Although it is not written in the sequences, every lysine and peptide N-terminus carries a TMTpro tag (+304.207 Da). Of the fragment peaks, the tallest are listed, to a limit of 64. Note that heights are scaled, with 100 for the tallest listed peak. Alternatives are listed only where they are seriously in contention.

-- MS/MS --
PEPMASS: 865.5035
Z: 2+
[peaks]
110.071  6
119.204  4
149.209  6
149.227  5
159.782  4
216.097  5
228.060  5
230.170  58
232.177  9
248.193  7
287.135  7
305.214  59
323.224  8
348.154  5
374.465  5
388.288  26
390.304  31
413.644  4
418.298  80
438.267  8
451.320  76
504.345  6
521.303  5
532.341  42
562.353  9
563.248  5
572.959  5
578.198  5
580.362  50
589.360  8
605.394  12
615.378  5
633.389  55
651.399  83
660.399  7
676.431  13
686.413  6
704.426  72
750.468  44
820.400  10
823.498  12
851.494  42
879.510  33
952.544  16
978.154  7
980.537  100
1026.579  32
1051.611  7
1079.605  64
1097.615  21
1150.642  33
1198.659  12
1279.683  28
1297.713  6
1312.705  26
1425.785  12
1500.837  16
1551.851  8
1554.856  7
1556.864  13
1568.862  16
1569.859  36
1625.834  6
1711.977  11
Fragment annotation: {"NT internal": 216.097, "NTA internal": 287.135, "whole tag": 305.214, "AFE internal": 348.154, "a1": 390.304, "b1": 418.298, "y1": 451.320, "a2": 504.345, "b2": 532.341, "y2-H2O": 562.353, "y2": 580.362, "a3": 605.394, "b3-H2O": 615.378, "b3": 633.389, "y3": 651.399, "a4": 676.431, "b4-H2O": 686.413, "b4": 704.426, "y4": 750.468, "a5": 823.498, "b5": 851.494, "y5": 879.510, "a6": 952.544, "b6": 980.537, "y6": 1026.579, "a7": 1051.611, "b7": 1079.605, "y7": 1097.615, "b8": 1150.642, "y8": 1198.659, "b9": 1279.683, "y9": 1312.705}
First choice: LNTAFEVAEK (prob. 99%)
Modifications: only the fixed ones
Monoisotopic mass: 1728.9907 Da
Intensity explained: 76%
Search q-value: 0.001
Observed mass: 1728.992 Da
Specificity: one end was not made by the enzyme

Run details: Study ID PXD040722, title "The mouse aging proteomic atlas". Origin (species): Mus musculus. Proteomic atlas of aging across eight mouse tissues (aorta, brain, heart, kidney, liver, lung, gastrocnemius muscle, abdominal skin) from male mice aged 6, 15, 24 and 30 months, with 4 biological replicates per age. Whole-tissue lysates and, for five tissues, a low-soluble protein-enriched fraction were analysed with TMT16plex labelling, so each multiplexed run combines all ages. The sample: strain: C57BL/6J; genotype: wild type; mixed in run: ages 6, 15, 24 and 30 months. Protease for the digest: trypsin. Run on Orbitrap Fusion Lumos.